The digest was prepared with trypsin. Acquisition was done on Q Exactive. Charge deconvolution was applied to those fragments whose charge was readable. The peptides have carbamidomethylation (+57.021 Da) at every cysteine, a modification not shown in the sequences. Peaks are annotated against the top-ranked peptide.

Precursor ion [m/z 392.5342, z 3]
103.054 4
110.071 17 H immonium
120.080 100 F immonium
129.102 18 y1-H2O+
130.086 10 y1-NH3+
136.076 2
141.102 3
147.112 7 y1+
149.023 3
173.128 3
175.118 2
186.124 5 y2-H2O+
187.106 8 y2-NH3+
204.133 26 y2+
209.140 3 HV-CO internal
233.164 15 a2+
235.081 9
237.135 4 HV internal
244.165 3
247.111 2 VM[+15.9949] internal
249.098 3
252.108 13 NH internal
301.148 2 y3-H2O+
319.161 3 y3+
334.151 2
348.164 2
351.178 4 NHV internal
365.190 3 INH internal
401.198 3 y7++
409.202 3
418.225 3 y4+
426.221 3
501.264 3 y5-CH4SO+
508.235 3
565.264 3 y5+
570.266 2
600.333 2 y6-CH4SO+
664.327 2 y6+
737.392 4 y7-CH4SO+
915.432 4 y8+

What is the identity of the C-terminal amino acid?
Lysine, i.e. K.

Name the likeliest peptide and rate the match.
#1 FINHVM[+15.9949]VDGK [confident]

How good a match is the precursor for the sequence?
The computed m/z is 392.5341; the error is therefore +0.2 ppm.

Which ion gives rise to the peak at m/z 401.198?
m/z 401.198 is labelled y7++, which refers to the last 7 residues (HVMVDGK), charge 2+.